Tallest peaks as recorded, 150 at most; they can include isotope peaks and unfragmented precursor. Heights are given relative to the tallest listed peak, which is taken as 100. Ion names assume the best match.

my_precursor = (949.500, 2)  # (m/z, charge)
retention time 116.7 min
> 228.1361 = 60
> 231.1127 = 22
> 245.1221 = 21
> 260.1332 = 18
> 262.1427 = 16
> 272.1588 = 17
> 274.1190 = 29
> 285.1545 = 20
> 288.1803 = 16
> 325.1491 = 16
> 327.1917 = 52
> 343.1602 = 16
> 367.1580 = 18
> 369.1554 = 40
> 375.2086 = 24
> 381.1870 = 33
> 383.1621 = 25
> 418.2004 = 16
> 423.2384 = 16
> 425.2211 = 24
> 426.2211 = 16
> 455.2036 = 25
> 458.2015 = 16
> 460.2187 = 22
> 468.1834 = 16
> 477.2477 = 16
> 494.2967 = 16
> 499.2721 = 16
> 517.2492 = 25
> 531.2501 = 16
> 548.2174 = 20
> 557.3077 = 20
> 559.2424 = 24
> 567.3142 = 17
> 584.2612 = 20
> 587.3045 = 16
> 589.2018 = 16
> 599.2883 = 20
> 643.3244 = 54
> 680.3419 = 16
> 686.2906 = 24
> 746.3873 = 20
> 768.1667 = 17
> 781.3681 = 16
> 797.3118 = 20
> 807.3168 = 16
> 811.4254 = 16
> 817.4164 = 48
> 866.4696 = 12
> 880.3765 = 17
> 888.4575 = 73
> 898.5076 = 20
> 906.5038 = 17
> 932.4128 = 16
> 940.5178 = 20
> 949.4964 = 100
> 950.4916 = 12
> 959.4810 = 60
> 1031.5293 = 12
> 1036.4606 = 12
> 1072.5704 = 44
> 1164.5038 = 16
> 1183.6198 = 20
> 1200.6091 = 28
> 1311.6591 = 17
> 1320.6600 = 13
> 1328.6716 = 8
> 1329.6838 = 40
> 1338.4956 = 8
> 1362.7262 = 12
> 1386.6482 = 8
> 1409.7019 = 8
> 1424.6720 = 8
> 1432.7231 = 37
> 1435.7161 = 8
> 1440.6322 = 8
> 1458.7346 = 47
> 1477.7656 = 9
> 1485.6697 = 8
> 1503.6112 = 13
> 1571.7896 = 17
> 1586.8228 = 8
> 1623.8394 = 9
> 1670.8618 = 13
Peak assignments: 746.3873 (y6), 817.4164 (y7), 888.4575 (y8), 959.4810 (y9), 1072.5704 (y10), 1200.6091 (y11), 1329.6838 (y12), 1458.7346 (y13), 1571.7896 (y14), 1670.8618 (y15), 228.1361 (b2), 1183.6198 (y11-NH3), 1311.6591 (y12-H2O), 949.4964 (precursor 2+)
Peptide: VQVLEEQLAAAQDQSLR (prob. 0.99)
Molecular formula: C80H136N24O29; Monoisotopic mass: 1896.9905 Da; Explained intensity: 32%; Backbone bonds with an ion: 10 of 16; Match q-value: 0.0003

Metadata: The sample: organism: marine sediment microbial community; material: marine sediment proteome. Protein cleavage by trypsin. MS instrument: TripleTOF 5600.